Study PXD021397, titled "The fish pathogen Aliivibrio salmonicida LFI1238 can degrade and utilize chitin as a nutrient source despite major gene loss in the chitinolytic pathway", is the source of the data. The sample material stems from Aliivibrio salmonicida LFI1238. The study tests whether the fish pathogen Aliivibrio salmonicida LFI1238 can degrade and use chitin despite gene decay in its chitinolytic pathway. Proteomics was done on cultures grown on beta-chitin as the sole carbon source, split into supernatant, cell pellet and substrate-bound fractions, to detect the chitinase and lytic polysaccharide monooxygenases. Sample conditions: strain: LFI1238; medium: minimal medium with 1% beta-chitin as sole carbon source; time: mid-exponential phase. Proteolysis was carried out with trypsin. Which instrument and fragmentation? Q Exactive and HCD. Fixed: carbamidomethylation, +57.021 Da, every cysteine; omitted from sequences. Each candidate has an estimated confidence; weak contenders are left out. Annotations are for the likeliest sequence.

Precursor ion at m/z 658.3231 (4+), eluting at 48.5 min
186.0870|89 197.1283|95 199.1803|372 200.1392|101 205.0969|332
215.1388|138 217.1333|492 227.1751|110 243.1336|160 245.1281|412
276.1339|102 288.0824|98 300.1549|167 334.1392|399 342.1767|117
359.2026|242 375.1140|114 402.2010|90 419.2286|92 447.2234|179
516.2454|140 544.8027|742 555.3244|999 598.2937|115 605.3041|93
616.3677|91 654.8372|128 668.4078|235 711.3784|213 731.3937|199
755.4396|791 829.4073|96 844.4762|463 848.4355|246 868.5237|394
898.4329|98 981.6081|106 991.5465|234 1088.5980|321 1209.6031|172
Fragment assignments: b(2) 205.10; y(5) 598.29; y(10)^2 605.30; y(11)^2 654.84; y(6) 711.38; y(7) 848.44; y(16)^2 898.43; y(10) 1209.60
Assignment: GFGQAFQVSGDDLVDFVHLEQGHK
P(correct): 0.90
Next best: nothing close
Mods: none; Formula: C118H172N32O37; Calculated mass: 2629.2561 Da; Error: +2.7 ppm; Cleavages seen: 7 of 23; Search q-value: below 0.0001; Taxon: Aliivibrio salmonicida; Precursor neutral mass: 2629.263 Da
Further peaks fit a co-eluting peptide: FGELLSLPVPSR (2+), giving b(3) 334.14; y(3) 359.20; b(4) 447.22; y(5) 555.32; y(6) 668.41; y(7) 755.44; y(8) 868.52; y(9) 981.61